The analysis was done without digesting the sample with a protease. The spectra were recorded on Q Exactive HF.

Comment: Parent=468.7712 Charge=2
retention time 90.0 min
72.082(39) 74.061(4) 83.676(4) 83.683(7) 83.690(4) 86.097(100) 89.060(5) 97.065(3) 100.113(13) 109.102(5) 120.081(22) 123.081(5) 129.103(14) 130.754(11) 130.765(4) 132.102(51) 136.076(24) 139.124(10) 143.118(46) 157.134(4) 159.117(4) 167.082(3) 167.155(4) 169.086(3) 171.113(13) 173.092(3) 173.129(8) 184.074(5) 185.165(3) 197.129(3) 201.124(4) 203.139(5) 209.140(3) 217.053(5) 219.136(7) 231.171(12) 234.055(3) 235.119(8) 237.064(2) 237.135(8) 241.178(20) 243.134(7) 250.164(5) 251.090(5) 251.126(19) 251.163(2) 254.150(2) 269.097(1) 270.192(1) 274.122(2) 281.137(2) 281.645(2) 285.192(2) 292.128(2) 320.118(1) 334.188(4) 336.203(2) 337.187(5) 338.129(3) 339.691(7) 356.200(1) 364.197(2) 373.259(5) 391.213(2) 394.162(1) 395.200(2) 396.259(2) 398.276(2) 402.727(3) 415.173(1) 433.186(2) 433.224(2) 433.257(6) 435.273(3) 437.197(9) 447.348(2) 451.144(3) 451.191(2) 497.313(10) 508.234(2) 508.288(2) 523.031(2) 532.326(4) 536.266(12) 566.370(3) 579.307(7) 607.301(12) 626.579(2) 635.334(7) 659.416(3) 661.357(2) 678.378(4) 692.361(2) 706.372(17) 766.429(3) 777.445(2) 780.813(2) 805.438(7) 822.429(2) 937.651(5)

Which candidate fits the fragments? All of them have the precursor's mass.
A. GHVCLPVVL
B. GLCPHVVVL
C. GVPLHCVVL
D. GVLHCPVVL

B; GLCPHVVVL.

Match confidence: very strong
Annotation:
72.082: imm. V
86.097: imm. L/I
132.102: y1
143.118: a2
171.113: b2
209.140: int(HV-CO)
231.171: y2
235.119: int(PH)
237.135: int(HV)
274.122: b3
334.188: int(PHV)
336.203: int(HVV)
338.129: int(CPH)
433.257: int(PHVV)
435.273: int(HVVV)
437.197: int(CPHV)
508.234: b5
532.326: int(PHVVV)
566.370: y5
579.307: a6
607.301: b6
678.378: a7
706.372: b7
766.429: y7
777.445: a8
805.438: b8